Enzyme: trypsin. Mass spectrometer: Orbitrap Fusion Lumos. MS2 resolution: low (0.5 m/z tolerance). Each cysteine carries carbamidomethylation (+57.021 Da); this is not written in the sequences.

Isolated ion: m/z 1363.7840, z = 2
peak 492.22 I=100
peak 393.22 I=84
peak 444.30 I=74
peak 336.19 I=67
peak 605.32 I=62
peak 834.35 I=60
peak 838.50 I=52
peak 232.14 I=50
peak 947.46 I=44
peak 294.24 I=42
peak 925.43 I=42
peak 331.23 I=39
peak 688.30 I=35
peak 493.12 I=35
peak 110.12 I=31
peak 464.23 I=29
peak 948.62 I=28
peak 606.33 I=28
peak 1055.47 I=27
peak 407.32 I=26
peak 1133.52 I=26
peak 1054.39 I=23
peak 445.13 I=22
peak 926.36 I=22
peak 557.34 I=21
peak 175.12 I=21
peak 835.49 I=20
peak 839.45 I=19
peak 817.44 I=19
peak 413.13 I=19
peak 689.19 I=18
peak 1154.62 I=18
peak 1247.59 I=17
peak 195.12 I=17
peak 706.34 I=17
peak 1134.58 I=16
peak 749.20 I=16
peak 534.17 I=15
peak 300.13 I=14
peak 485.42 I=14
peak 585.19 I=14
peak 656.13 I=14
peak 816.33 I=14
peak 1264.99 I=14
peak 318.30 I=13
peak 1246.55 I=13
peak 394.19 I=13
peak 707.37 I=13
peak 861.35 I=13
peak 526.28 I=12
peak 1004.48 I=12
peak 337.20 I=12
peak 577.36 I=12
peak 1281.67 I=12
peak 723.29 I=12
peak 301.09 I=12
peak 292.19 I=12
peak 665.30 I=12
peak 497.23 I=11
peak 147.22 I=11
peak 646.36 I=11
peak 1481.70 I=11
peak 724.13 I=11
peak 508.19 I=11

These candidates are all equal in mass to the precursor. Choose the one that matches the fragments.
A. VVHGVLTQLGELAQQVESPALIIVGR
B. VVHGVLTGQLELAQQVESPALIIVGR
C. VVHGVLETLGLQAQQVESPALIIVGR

Answer: A
The number of matched b and y ions is 21 for A, 19 for B and 19 for C.

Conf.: confident, 99%
Fragment assignments: H immonium at 110.12, y1+ at 175.12, y2+ at 232.14, b3-H2O+ at 318.30, y3+ at 331.23, b3+ at 336.19, b4+ at 393.22, b4+ iso1 at 394.19, y4+ at 444.30, y4+ iso1 at 445.13, a5+ at 464.23, b5+ at 492.22, b5+ iso1 at 493.12, y5+ at 557.34, a6+ at 577.36, b6+ at 605.32, b6+ iso1 at 606.33, b7-H2O+ at 688.30, b7-H2O+ iso1 at 689.19, b7+ at 706.34, y7-H2O+ or b14++ at 723.29, b8-H2O+ at 816.33, b8-NH3+ at 817.44, b8+ at 834.35, b8+ iso1 at 835.49, y8+ at 838.50, y8+ iso1 at 839.45, y9+ at 925.43, y9+ iso1 at 926.36, b9+ at 947.46, b9+ iso1 at 948.62, b10+ at 1004.48, y10+ at 1054.39, b11+ at 1133.52, b11+ iso1 at 1134.58, b12+ at 1246.55, y24++ at 1264.99, y12+ at 1281.67